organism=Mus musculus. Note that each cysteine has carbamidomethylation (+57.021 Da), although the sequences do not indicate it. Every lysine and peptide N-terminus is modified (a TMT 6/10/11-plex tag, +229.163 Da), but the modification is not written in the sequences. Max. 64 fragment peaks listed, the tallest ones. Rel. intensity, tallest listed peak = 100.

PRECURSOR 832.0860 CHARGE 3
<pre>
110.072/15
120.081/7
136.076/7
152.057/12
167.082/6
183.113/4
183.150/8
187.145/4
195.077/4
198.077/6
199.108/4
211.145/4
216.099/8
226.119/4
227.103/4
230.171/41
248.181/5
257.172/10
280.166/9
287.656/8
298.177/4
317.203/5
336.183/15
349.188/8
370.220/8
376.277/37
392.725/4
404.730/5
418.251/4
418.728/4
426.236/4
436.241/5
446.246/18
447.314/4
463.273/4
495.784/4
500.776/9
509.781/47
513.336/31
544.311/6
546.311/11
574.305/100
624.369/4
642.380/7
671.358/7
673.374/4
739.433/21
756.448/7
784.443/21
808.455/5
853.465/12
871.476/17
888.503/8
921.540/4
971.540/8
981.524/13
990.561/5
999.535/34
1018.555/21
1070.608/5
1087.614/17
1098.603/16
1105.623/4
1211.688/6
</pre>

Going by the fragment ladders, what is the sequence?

The neutral mass calculated from the precursor m/z 832.0860 and charge 3+ is 2493.236 Da.

y series, reading in from the C-terminus, initial value water plus a proton (19.018):
y1 376.277: +357.259 = K(+229.16)
y2 513.336: +137.059 = H
y3 642.380: +129.044 = E
y4 739.433: +97.053 = P
From the end of the y ladder to the whole peptide (MH+): 1754.81 = an unresolved gap

In the b series, reading runs from the N-terminus and begins at a proton (1.007):
b1 317.203: +316.196 = S with the terminal +229.16
b2 446.246: +129.043 = E
b3 574.305: +128.059 = Q
b4 671.358: +97.053 = P
b5 784.443: +113.085 = L/I
b6 871.476: +87.033 = S
b7 999.535: +128.059 = Q
b8 1098.603: +99.068 = V
b9 1211.688: +113.085 = L/I

Between the cleavages of b 1211.688 and y 739.433, by the precursor mass: 544.13 = an unresolved gap

These singly charged ions give only part of the sequence: SEQPLSQVL<544.13>PEHK. L = Leu or Ile.

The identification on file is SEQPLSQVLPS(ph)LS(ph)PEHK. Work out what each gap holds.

PS(ph)LS(ph) accounts for the 544.13 gap (calc. 544.134).
Calculated mass 2493.232 Da; observed 2493.236 Da.

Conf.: almost certain
Identified fragments: {"y1+": 376.277, "y2+": 513.336, "y2++": 257.172, "y3+": 642.380, "y4+": 739.433, "y4++": 370.220, "b1+": 317.203, "b2+": 446.246, "b3+": 574.305, "b4+": 671.358, "b5+": 784.443, "b6+": 871.476, "b7+": 999.535, "b8+": 1098.603, "b9+": 1211.688, "y3-H2O+": 624.369, "y5-H3PO4+": 808.455, "y5-H3PO4++": 404.730, "y6-H3PO4+": 921.540, "b6-H2O+": 853.465, "b7-H2O+": 981.524, "a2+": 418.251, "a3+": 546.311, "a5+": 756.448, "a7+": 971.540, "a8+": 1070.608, "int PL-CO": 183.150, "int PE-CO": 199.108, "int PL": 211.145, "int SQ": 216.099, "int QP": 226.119, "int PE": 227.103, "int PLS-H2O": 280.166, "int PLS": 298.177, "int QPLS": 426.236, "imm H": 110.072, "whole tag": 230.171}